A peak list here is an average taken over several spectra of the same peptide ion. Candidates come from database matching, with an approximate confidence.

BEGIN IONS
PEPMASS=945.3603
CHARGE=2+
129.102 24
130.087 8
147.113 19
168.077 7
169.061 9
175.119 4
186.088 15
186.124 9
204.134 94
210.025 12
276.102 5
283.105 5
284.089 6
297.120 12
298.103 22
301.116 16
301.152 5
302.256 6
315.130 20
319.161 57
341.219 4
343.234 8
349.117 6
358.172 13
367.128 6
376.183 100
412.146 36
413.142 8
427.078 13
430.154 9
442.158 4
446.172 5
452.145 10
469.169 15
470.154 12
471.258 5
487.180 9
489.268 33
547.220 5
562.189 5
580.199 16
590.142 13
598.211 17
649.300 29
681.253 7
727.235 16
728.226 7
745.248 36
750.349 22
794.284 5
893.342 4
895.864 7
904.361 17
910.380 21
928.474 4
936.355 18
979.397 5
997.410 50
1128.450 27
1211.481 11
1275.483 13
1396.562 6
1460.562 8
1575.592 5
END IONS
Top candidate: QGEN(+0.98)GQM(+15.99)MSC(+57.02)TC(+57.02)LGN(+0.98)GK - near certain
Formula: C70H116N22O31S4 | Theoretical neutral mass: 1888.7060 Da | Order taken from the database: Q1-G2
Peak assignments:
m/z 129.102: y1-H2O
m/z 130.087: y1-NH3
m/z 147.113: y1
m/z 168.077: b2-H2O
m/z 169.061: b2-NH3
m/z 186.088: b2
m/z 186.124: y2-H2O
m/z 204.134: y2
m/z 276.102: internal QM(+15.99)
m/z 297.120: b3-H2O
m/z 298.103: b3-NH3
m/z 301.116: internal N(+0.98)GQ
m/z 301.152: y3-H2O
m/z 315.130: b3
m/z 319.161: y3
m/z 349.117: internal SC(+57.02)T
m/z 358.172: y4-H2O
m/z 376.183: y4
m/z 412.146: b4-H2O
m/z 413.142: b4-H2O M+1
m/z 430.154: b4
m/z 446.172: internal C(+57.02)LGN(+0.98)
m/z 469.169: b5-H2O
m/z 470.154: b5-NH3
m/z 487.180: b5
m/z 489.268: y5
m/z 598.211: b6-NH3
m/z 649.300: y6
m/z 745.248: b7-NH3
m/z 750.349: y7
m/z 910.380: y8
m/z 936.355: p-H2O^2
m/z 979.397: y9-H2O
m/z 997.410: y9
m/z 1128.450: y10
m/z 1211.481: y11-CH4SO
m/z 1275.483: y11
m/z 1396.562: y13-CH4SO
m/z 1460.562: y13
m/z 1575.592: y14

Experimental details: Species: Escherichia coli. How were the ions fragmented? By HCD.